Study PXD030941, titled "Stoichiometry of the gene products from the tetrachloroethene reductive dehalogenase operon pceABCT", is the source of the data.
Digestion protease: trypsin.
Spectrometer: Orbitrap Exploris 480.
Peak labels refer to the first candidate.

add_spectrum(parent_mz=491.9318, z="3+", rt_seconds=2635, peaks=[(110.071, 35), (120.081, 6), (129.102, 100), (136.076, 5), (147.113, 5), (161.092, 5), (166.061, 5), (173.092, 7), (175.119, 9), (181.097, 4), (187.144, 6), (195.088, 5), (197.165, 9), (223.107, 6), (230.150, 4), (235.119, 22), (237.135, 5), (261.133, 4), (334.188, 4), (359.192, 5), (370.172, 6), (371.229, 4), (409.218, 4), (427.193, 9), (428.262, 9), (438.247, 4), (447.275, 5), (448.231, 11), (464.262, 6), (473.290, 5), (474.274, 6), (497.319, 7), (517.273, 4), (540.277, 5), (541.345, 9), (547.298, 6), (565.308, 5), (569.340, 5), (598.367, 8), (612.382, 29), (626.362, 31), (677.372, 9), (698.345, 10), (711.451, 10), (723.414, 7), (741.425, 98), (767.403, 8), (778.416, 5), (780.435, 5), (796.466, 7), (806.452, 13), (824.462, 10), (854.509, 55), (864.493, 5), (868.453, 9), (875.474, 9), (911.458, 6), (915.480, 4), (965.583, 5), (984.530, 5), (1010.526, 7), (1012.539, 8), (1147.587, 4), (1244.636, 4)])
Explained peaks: y3 370.172, y4 427.193, y5 540.277, y7 698.345, y9 911.458, y10 1010.526, y11 1147.587, y12 1244.636, b2 230.150, b4 464.262, b6 677.372, immonium H 110.071
Candidate: TKPHVNVGTIGHVD
Assignment confidence: 90%
Elemental formula: C64H104N20O20
Theoretical neutral mass: 1472.7736 Da
Backbone bonds with an ion: 9 of 13
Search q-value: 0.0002